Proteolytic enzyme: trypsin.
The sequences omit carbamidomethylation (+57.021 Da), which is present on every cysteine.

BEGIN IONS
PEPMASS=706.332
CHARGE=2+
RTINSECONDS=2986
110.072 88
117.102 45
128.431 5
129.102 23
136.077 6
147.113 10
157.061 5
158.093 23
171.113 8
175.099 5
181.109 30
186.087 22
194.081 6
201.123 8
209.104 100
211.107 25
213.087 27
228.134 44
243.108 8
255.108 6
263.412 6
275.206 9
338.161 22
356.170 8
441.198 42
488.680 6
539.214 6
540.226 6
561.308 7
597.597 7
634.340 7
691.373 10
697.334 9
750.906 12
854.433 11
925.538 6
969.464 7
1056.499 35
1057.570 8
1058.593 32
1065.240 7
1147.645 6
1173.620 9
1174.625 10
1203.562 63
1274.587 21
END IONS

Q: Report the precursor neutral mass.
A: By the relation M = (m/z − 1.00728) × 2, M is 1410.649 Da.

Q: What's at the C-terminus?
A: Residue: arginine (R).

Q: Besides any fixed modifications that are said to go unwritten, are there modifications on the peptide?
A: No, there is none to report.

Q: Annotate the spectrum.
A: y6 = 634.340, y7 = 691.373, y8 = 854.433, y9 = 969.464, y10 = 1056.499, y11 = 1203.562, y12 = 1274.587, b2 = 209.104, b3 = 356.170, y1-NH3 = 158.093, b3-H2O = 338.161, b5-H2O = 540.226, a2 = 181.109, precursor-H2O(2+) = 697.334, imm H = 110.072, imm Y = 136.077

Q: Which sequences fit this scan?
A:
- HAFSDYGVSTATR [near certain, 99%]

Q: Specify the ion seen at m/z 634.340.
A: The annotation at m/z 634.340 is y6, which stands for the last 6 residues (VSTATR), charge 1+.

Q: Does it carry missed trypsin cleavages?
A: No missed cleavages.

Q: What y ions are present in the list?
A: y6, y7, y8, y9, y10, y11 and y12.